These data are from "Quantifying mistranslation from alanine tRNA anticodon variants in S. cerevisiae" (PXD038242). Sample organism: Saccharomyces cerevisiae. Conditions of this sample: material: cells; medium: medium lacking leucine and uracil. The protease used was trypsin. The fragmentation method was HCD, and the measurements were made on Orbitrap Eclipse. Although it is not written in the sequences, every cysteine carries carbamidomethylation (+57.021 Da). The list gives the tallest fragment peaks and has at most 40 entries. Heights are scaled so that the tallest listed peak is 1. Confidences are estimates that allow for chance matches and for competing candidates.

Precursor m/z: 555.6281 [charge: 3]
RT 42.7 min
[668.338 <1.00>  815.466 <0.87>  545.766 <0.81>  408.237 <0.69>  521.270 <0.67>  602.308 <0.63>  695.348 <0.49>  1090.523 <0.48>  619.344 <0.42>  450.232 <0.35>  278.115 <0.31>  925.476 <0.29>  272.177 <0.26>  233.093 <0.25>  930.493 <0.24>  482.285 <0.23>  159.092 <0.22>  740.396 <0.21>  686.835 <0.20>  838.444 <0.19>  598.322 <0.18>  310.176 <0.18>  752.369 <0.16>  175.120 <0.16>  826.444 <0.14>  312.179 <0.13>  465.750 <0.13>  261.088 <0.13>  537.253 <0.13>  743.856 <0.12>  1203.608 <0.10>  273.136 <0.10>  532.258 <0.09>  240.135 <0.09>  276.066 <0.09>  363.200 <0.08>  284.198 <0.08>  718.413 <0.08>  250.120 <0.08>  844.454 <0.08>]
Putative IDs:
1) IK(+42.01)GGAEAASK(+42.01)FASSTR - 85%
2) other - 15%
PTMs: acetylation on K2 and acetylation on K10
Calculated monoisotopic mass: 1663.8529 Da
Precursor error: +5.7 ppm
Explained intensity: 29%
Bonds covered: 9 of 15
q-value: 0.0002
Protein match: Cystathionine gamma-lyase (CYS3, P31373)
Protein positions: 313-328
Protein's organism: Saccharomyces cerevisiae
Matched peaks: 175.120 = y1; 284.198 = b2; 363.200 = y3; 450.232 = y4; 521.270 = y5; 598.322 = b6; 668.338 = y6; 740.396 = b8; 838.444 = y7; 925.476 = y8